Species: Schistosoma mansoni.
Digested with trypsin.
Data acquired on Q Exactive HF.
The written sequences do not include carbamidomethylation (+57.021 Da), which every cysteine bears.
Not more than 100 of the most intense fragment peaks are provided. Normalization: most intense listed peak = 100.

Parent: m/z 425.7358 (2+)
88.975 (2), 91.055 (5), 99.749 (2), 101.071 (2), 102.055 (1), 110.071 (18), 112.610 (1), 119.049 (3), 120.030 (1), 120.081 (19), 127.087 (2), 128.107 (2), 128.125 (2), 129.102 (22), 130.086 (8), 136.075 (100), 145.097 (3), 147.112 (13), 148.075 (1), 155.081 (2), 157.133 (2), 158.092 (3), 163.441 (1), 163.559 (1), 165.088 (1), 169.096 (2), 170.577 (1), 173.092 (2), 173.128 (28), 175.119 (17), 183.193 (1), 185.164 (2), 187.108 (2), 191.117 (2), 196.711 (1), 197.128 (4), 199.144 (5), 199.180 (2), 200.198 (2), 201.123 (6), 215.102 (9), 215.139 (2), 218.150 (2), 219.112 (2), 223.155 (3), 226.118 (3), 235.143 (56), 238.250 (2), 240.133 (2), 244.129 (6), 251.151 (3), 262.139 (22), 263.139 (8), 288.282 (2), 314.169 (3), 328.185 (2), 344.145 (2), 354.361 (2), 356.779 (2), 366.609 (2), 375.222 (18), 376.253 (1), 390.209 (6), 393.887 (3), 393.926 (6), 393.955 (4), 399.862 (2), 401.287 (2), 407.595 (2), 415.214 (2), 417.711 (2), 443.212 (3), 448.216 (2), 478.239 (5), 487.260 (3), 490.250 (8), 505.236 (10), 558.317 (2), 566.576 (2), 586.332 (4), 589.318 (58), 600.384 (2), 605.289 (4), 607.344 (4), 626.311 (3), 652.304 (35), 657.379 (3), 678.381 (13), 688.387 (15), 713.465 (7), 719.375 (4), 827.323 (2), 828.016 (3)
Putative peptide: ATAFELAK, probability 90%
PTMs: none; Elemental formula: C39H63N9O12; Precursor mass error: -3.0 ppm; From protein: Putative short-chain dehydrogenase/reductase (A0A3Q0KI19); Protein positions: 53-60; Residues the ladder does not order: A1-T2, F4-L6
Assigned peaks:
mz,ion
102.055,imm E
120.081,imm F
129.102,y1-H2O+
130.086,y1-NH3+
145.097,a2+
147.112,y1+
155.081,b2-H2O+
173.092,b2+
201.123,y2-NH3+
218.150,y2+
226.118,b3-H2O+
244.129,b3+
607.344,y5+
678.381,y6+
Further peaks fit a co-eluting peptide: YVVDIDK, charge 2, m/z 426.23; its peaks: y2+ 262.139, b2+ 263.139, y3+ 375.222, y4+ 490.250, y5+ 589.318, y6+ 688.387